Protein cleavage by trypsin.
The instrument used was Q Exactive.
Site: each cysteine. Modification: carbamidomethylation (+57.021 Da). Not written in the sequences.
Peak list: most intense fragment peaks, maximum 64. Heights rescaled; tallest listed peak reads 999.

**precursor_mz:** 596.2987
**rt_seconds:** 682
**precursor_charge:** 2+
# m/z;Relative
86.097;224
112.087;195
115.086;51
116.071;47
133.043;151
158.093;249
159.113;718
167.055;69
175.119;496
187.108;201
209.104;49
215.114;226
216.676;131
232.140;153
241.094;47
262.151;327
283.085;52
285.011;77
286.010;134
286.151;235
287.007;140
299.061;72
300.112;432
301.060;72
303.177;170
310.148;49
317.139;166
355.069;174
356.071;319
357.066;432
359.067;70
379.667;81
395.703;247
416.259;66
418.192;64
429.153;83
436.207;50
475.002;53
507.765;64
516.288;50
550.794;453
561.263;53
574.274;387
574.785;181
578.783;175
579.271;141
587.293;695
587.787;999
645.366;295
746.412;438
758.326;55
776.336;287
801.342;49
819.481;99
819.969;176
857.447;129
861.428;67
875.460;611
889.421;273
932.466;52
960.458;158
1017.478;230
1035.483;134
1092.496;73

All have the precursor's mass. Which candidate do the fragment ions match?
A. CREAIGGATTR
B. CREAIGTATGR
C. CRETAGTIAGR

Pick C, CRETAGTIAGR. The matched b and y ions number 6 for A, 8 for B and 13 for C.

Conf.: confident
Labelled peaks:
175.119  y1
232.140  y2
303.177  y3
416.259  y4
645.366  y7
746.412  y8
875.460  y9
516.288  y10^2+
317.139  b2
776.336  b7
889.421  b8
960.458  b9
1017.478  b10
158.093  y1-NH3
215.114  y2-NH3
286.151  y3-NH3
857.447  y9-H2O
507.765  y10-NH3^2+
300.112  b2-NH3
429.153  b3-NH3
758.326  b7-H2O
379.667  b7-H2O^2+
436.207  b8-H2O^2+
133.043  a1
418.192  a3
861.428  a8
932.466  a9
587.293  p-H2O^2+
587.787  p-NH3^2+
86.097  L/I immonium
112.087  R-NH3 immonium